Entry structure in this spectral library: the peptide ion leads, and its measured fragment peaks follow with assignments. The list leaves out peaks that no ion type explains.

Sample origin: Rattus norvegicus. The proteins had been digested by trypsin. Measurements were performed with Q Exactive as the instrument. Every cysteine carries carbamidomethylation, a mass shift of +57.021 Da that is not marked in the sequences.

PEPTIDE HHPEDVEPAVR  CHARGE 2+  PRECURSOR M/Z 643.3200
[158.093:4] "y1-NH3"
[175.119:24] "y1"
[235.118:3] "int. HP"
[247.130:21] "a2"
[275.127:70] "b2"
[342.131:4] "int. PED"
[425.253:5] "y4-NH3"
[442.279:16] "y4"
[565.788:4] "y10-H2O^2"
[570.244:4] "int. PEDVE"
[574.780:4] "y10^2"
[670.380:12] "y6"
[785.427:8] "y7"
[914.463:4] "y8"
[994.497:3] "y9-NH3"
[1011.521:100] "y9"
P(correct): 99%

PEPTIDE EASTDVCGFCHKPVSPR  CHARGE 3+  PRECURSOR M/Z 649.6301
[173.091:35] "a2"
[175.118:26] "y1"
[183.076:15] "b2-H2O"
[201.087:15] "b2"
[270.108:13] "b3-H2O"
[272.171:11] "y2"
[286.103:12] "int. STD-H2O"
[304.113:12] "int. STD"
[359.204:12] "y3"
[555.323:100] "y5"
[592.799:16] "y10^2"
[672.823:30] "y11^2"
[683.425:20] "y6"
[722.359:14] "y12^2"
[779.872:14] "y13^2"
[820.488:13] "y7"
[980.510:12] "y8"
P(correct): 99%

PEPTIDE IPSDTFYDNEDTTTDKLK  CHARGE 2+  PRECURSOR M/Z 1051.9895
[129.102:81] "y1-H2O"
[136.076:15] "Y immonium"
[147.113:22] "y1"
[183.149:41] "a2"
[211.145:39] "b2"
[260.197:29] "y2"
[282.109:33] "int. PSD-H2O"
[300.118:100] "int. PSD"
[388.290:38] "y3"
[401.168:55] "int. PSDT"
[413.203:29] "b4"
[514.249:24] "b5"
[548.239:40] "int. PSDTF"
[604.373:22] "y5"
[705.419:19] "y6"
[806.470:41] "y7"
[995.438:34] "y17^2"
[1164.574:40] "y10"
[1279.596:56] "y11"
[1589.730:28] "y13"
[1690.756:21] "y14"
P(correct): 99%